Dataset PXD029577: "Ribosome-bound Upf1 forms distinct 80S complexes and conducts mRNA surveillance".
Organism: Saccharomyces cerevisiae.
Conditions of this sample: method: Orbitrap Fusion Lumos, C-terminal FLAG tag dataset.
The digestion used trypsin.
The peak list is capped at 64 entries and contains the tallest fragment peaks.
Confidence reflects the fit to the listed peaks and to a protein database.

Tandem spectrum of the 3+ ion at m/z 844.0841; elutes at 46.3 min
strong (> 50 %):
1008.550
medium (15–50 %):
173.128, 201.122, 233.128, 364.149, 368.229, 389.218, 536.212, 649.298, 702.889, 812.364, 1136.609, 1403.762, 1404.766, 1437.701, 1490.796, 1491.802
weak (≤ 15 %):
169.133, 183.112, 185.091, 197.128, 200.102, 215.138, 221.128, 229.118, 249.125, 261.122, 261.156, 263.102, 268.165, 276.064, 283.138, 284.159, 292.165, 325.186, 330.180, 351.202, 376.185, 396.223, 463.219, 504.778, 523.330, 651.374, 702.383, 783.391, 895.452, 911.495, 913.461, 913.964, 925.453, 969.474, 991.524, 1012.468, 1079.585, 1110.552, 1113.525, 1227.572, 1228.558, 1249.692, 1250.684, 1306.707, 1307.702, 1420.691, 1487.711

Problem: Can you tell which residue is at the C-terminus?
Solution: Lysine, K.

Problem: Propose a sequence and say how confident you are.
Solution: VTFDIEPYKPINTSLYLC[+57.0215]DNK [very likely]

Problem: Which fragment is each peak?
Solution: y2 at 261.156, y3 at 376.185, y4 at 536.212, y5 at 649.298, y6 at 812.364, y7 at 925.453, y8 at 1012.468, y9 at 1113.525, y10 at 1227.572, y12 at 1437.701, y13++ at 783.391, y15++ at 913.461, b2 at 201.122, b4 at 463.219, y12-NH3 at 1420.691, y16-NH3++ at 969.474, b2-H2O at 183.112, b3-H2O at 330.180, a2 at 173.128, internal-PIN at 325.186, internal-TFD at 364.149, internal-PYK at 389.218, y15++ isotope at 913.964

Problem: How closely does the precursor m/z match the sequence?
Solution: The theoretical value, m/z 844.0893, yields a relative error of -6.2 ppm.

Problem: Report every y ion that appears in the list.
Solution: y2, y3, y4, y5, y6, y7, y8, y9, y10, y12, y13 and y15.